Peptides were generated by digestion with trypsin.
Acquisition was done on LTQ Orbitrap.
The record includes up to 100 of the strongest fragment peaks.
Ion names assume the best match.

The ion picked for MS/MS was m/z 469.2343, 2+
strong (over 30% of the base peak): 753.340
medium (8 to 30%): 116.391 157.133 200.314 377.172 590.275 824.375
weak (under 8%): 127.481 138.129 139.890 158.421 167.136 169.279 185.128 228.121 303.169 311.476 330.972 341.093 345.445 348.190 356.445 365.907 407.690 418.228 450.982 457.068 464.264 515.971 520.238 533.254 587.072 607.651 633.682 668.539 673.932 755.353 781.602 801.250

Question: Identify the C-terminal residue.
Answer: Lysine [K].

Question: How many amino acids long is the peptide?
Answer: A total of 9 residues.

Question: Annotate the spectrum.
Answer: 753.340 is y7, 590.275 is y6, 824.375 is y8, 157.133 is a2, 377.172 is y7²⁺, 185.128 is b2, 533.254 is y5, 418.228 is y4, 348.190 is b3, 520.238 is b5

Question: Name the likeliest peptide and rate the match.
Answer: IAYGDGVDK
Estimated confidence: almost certain, 99%
Could also be: n/a

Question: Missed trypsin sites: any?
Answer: Count: 0.

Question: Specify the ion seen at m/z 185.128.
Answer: The ion b2 accounts for m/z 185.128: the first 2 residues (IA), charge 1+.